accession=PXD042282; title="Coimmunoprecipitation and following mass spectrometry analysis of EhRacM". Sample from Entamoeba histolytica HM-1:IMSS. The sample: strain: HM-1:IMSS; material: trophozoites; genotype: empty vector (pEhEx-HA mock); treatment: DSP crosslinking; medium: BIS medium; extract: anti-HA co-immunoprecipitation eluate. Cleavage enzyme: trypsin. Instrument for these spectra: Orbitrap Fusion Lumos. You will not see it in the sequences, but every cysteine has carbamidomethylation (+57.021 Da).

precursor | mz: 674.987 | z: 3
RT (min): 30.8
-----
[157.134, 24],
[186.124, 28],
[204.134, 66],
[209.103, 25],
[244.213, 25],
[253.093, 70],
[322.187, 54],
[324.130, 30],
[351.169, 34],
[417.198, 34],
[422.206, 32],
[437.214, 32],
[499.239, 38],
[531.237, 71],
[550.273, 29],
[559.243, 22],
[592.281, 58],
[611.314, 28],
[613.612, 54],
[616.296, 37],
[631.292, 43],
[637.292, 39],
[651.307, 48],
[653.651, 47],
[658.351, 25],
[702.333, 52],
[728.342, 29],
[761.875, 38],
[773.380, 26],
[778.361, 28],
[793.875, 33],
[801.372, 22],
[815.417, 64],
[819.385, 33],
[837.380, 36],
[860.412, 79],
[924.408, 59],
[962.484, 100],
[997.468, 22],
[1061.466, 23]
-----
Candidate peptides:
1) IAHDHGALFHSDATQAM[Oxidation]GK: 0.99
Chemical formula: C86H131N27O28S
Calculated mass: 2021.9378 Da
Intensity explained: 82%
Cleavages seen: 14 of 18
Organism: Entamoeba histolytica
Neutral mass: 2021.939 Da
What each peak is:
ion	m/z
y2	204.134
y3	351.169
y4	422.206
y6	651.307
y8	837.380
y9	924.408
y10	1061.466
y10++	531.237
y15++	793.875
y17+++	613.612
y18+++	637.292
b3	322.187
b4	437.214
b6	631.292
b7	702.333
b8	815.417
b9	962.484
b15++	801.372
y2-H2O	186.124
y7-CH4SO	658.351
y8-CH4SO	773.380
y9-CH4SO	860.412
y10-CH4SO	997.468
y10-CH4SO++	499.239
y15-CH4SO++	761.875
b14-H2O++	728.342
a2	157.134
p-CH4SO+++	653.651
AH internal	209.103
HD internal	253.093
AHD internal	324.130